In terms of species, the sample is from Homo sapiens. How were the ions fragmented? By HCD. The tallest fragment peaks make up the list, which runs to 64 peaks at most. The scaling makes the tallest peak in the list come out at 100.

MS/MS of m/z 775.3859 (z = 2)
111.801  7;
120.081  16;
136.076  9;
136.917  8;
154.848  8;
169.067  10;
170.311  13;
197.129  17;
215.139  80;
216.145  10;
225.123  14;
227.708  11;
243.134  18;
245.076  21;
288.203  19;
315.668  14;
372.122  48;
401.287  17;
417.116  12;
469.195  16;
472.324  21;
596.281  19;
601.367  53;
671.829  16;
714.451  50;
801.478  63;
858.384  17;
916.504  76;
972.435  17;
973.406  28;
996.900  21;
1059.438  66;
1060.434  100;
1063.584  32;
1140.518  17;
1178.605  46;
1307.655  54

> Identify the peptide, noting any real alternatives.
EIEDFDSLEALRL
P(correct): 90%

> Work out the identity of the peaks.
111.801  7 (?);
120.081  16 (imm F);
136.076  9 (?);
136.917  8 (?);
154.848  8 (?);
169.067  10 (?);
170.311  13 (?);
197.129  17 (?);
215.139  80 (a_2);
216.145  10 (?);
225.123  14 (b_2-H2O);
227.708  11 (?);
243.134  18 (b_2);
245.076  21 (int. ED);
288.203  19 (y_2);
315.668  14 (?);
372.122  48 (?);
401.287  17 (y_3);
417.116  12 (?);
469.195  16 (b_4-H2O);
472.324  21 (y_4);
596.281  19 (?);
601.367  53 (y_5);
671.829  16 (?);
714.451  50 (y_6);
801.478  63 (y_7);
858.384  17 (?);
916.504  76 (y_8);
972.435  17 (?);
973.406  28 (?);
996.900  21 (?);
1059.438  66 (?);
1060.434  100 (?);
1063.584  32 (y_9);
1140.518  17 (?);
1178.605  46 (y_10);
1307.655  54 (y_11)

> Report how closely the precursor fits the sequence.
Since the calculated m/z is 775.3909, the error works out to -6.4 ppm.

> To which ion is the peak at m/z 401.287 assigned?
mz=401.287; ion=y_3; description=the last 3 residues (LRL), charge 1+

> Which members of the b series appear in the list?
b2.

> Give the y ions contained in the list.
y2, y3, y4, y5, y6, y7, y8, y9, y10 and y11.